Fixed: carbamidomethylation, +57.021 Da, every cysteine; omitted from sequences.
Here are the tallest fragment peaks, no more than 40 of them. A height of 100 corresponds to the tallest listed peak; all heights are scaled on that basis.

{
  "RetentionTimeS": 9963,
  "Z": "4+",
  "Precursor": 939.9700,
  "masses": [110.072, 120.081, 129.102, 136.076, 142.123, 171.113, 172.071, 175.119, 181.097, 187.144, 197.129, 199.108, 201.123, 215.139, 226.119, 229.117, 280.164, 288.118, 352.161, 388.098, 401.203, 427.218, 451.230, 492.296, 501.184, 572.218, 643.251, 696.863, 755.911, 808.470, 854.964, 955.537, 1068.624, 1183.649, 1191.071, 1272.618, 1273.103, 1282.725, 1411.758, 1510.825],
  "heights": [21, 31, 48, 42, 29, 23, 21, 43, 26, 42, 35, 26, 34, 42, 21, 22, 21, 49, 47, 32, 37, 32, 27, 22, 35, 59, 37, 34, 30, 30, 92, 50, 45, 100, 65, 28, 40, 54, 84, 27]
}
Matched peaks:
175.119 y1 +R
696.863 y11++
1191.071 y19++
215.139 b2 +IT
401.203 b4 +AD
197.129 b2-H2O
187.144 a2
288.118 internal TAD
120.081 F immonium
136.076 Y immonium
Candidates, best first:
1. ITADLLSNGIDVYPQKEFDEDSEDRLVNEKFR selected as M+1: 0.55
2. something unlisted: 0.45

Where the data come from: The sample is from Homo sapiens. Sample conditions: material: peripheral blood mononuclear cells; treatment: inflammatory stimulation plus dexamethasone; extract: cytoplasmic proteins. Proteolytic enzyme: trypsin. For these spectra the fragmentation method was HCD.